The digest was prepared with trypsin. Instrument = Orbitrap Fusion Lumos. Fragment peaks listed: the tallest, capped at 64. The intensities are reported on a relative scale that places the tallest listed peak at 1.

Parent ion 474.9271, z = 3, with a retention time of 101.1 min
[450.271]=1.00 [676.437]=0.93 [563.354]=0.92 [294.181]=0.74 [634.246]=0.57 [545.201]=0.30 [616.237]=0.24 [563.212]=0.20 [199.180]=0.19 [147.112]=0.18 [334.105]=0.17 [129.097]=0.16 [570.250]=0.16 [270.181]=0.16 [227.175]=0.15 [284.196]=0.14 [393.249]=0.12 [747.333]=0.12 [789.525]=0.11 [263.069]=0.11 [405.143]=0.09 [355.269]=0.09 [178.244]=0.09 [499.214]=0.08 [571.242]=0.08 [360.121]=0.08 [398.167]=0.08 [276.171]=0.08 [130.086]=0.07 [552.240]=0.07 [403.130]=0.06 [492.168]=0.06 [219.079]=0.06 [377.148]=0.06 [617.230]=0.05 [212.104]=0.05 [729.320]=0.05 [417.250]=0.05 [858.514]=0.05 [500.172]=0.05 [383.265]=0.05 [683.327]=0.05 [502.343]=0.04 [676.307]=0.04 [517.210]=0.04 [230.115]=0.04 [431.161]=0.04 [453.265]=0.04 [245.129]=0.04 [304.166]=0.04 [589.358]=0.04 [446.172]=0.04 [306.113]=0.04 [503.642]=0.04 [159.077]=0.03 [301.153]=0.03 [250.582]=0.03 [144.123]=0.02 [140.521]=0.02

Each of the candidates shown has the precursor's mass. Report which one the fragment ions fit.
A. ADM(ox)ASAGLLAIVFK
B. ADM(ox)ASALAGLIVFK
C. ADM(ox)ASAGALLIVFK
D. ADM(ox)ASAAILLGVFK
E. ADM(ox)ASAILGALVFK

D; ADM(ox)ASAAILLGVFK.

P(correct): 0.99
Fragment matches: y4 at 450.271, y6 at 676.437, y5 at 563.354, y2 at 294.181, b7 at 634.246, b6-H2O at 545.201, b7-H2O at 616.237, b6 at 563.212, int. IL-CO at 199.180, y1 at 147.112, b3 at 334.105, b7-CH4SO at 570.250, int. LGV at 270.181, int. IL at 227.175, int. LLG at 284.196, y3 at 393.249, b8 at 747.333, y7 at 789.525, int. DM(ox) at 263.069, b4 at 405.143, b6-CH4SO at 499.214, y2-H2O at 276.171, y1-NH3 at 130.086, int. M(ox)A at 219.079, a4 at 377.148, int. ASA-H2O at 212.104, b8-H2O at 729.320, int. LGVF at 417.250, int. LLGV at 383.265, int. ASA at 230.115, int. GVF at 304.166, a3 at 306.113, a2 at 159.077, int. ASAA at 301.153